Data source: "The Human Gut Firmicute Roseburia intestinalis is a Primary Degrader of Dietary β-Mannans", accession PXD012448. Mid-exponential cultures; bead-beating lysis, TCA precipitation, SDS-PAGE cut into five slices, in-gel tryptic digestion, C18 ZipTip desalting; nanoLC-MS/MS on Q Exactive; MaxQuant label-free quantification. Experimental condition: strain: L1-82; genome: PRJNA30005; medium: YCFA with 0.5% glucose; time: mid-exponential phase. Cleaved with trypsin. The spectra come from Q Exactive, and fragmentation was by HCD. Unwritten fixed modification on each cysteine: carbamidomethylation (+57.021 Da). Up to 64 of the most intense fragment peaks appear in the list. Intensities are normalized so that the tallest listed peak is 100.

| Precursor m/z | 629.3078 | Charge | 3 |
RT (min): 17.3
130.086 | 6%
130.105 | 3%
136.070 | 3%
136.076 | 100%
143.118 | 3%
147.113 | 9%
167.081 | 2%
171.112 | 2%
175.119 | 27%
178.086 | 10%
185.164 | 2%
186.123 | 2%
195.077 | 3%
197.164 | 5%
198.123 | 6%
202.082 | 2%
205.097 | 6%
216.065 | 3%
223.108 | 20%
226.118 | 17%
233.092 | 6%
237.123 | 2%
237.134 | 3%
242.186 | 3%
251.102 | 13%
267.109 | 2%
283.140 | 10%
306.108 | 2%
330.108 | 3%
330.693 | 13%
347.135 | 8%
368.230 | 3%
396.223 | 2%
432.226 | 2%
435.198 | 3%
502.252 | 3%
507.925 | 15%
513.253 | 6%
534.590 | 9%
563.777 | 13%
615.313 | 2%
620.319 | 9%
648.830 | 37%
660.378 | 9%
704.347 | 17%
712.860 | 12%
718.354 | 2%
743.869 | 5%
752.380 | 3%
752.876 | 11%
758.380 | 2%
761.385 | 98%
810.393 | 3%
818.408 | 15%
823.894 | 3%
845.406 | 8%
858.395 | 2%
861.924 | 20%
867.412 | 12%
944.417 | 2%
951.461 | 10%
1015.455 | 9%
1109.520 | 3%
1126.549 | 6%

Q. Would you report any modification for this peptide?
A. No reportable modification.

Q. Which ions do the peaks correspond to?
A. 175.12 is y1 +R | 660.38 is y5 | 330.69 is y5^2 | 513.25 is y8^2 +YSD | 1126.55 is y9 +T | 563.78 is y9^2 | 620.32 is y10^2 +I | 648.83 is y11^2 +G | 712.86 is y12^2 +Q | 761.39 is y13^2 +P | 507.93 is y13^3 | 818.41 is y14^2 +N | 861.92 is y15^2 +S | 251.10 is b2 +YS | 758.38 is y6-NH3 | 845.41 is y7-NH3 | 1109.52 is y9-NH3 | 704.35 is y12-NH3^2 | 752.38 is y13-H2O^2 | 752.88 is y13-NH3^2 | 233.09 is b2-H2O | 347.14 is b3-H2O | 223.11 is a2 | 143.12 is internal GI-CO | 171.11 is internal GI | 198.12 is internal PQ-CO | 202.08 is internal SN | 226.12 is internal PQ | 283.14 is internal PQG | 396.22 is internal PQGI | 136.08 is imm Y

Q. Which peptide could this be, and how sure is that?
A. YSNPQGITYSDETVRR
How sure: firm